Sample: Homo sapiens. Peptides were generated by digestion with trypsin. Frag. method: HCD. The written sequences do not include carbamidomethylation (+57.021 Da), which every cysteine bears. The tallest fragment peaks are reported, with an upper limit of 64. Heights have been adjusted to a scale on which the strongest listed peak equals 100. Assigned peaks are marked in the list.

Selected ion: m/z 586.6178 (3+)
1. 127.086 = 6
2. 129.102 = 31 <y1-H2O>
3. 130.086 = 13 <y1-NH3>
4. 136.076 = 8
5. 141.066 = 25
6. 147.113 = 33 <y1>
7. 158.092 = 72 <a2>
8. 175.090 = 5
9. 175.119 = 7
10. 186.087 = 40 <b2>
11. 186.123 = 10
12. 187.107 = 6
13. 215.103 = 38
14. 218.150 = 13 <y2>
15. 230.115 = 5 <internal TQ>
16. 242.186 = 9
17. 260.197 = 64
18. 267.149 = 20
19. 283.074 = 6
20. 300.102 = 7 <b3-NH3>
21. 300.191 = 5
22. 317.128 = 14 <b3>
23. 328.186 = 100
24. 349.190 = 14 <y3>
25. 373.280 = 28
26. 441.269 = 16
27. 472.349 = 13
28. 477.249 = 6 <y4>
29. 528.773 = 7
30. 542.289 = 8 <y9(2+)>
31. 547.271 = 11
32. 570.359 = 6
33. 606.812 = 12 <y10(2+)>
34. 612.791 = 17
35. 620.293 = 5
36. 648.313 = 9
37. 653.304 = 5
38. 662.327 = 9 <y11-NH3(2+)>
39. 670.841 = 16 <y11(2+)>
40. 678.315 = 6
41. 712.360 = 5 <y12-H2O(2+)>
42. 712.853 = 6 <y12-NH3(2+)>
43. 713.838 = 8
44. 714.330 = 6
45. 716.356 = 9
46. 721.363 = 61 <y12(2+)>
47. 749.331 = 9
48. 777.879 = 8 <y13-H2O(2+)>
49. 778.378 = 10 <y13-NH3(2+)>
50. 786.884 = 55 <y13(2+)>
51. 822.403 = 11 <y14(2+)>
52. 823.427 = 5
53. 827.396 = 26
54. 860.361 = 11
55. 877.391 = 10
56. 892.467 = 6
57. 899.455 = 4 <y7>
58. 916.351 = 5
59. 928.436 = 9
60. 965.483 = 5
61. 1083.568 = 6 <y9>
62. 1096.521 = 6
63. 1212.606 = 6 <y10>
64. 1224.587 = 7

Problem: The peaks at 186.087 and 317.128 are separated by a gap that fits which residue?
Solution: The two peaks differ by 131.041; this matches methionine (M), residue mass 131.040.

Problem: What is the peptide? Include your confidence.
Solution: NAMTQEAIREHQMAK [0.99]

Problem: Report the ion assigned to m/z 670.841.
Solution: The peak at m/z 670.841 is the ion y11(2+), which here means the last 11 residues (QEAIREHQMAK), charge 2+.

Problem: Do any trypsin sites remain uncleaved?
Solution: Missed cleavage count: 1; located after R9.